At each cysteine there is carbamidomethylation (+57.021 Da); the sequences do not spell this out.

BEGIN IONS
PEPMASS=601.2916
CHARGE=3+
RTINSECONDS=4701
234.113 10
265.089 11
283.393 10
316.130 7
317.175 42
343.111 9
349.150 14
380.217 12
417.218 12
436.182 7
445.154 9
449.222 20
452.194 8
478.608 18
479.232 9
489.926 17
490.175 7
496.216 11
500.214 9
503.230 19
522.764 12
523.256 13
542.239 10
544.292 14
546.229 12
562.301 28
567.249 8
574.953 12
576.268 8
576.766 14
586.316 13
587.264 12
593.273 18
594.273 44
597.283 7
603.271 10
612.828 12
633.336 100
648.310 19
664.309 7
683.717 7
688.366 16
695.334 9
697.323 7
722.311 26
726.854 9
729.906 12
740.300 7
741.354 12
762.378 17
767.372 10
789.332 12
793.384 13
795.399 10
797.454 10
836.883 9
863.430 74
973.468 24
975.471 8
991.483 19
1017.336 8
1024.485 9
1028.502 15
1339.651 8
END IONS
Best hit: LMSNFFAQTEALMNGK [fairly confident]
Calculated mass: 1800.8539 Da | Source protein: Glucose-6-phosphate isomerase (pgi, A0A1M5S0I3) | Location: 420-435 | Species: Flavobacterium johnsoniae | Precursor neutral mass: 1800.853 Da | Residues whose order the peaks leave open: L1-F5, F6-A7, M13-K16
Peak labels:
317.175  y6++
349.150  int. SNF
449.222  y4+
496.216  int. SNFF
522.764  y10-H2O++
523.256  y10-NH3++
562.301  y5+
593.273  b5+
633.336  y6+
726.854  y13-H2O++
762.378  y7+
863.430  y8+
973.468  y9-H2O+
991.483  y9+

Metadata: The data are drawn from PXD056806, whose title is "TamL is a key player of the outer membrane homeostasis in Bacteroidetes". In terms of species, the sample is from Flavobacterium johnsoniae. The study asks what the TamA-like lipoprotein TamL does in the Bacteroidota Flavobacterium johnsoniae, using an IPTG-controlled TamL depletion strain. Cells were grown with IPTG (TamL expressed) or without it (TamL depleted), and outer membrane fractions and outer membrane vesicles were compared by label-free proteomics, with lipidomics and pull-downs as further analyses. Experimental condition: medium: CYE medium. Digestion of the proteins employed trypsin. The mass spectrometer used for acquisition was timsTOF Pro.